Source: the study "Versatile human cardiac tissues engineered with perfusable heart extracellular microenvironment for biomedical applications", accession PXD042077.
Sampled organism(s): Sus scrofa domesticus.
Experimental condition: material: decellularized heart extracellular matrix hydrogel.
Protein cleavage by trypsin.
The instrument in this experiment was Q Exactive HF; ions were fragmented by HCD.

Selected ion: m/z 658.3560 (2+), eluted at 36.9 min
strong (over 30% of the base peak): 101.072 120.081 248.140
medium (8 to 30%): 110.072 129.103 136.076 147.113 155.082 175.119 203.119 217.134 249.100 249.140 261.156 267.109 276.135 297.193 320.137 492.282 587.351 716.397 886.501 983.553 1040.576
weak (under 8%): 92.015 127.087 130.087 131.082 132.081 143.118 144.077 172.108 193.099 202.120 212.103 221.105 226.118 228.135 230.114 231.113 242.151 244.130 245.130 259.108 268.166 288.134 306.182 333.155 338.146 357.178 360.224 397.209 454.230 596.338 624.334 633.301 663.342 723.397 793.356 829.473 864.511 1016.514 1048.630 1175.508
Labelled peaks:
m/z 147.113: y1 +K
m/z 261.156: y2 +N
m/z 360.224: y3 +V
m/z 587.351: y6 +GGL
m/z 716.397: y7 +E
m/z 829.473: y8 +L
m/z 886.501: y9 +G
m/z 983.553: y10 +P
m/z 492.282: y10++
m/z 1040.576: y11 +G
m/z 276.135: b2 +(+57.02)-AF
m/z 333.155: b3 +G
m/z 129.103: y1-H2O
m/z 130.087: y1-NH3
m/z 244.130: y2-NH3
m/z 101.072: a1
m/z 248.140: a2
m/z 127.087: int GP-CO
m/z 155.082: int GP
m/z 212.103: int GPG
m/z 228.135: int GGL
m/z 268.166: int PGL
m/z 357.178: int GLEG
m/z 397.209: int PGLE
m/z 454.230: int PGLEG
m/z 120.081: imm F
Possible peptides:
  (+57.02)-AFGPGLEGGLVNK (65%)
Measured neutral mass: 1314.697 Da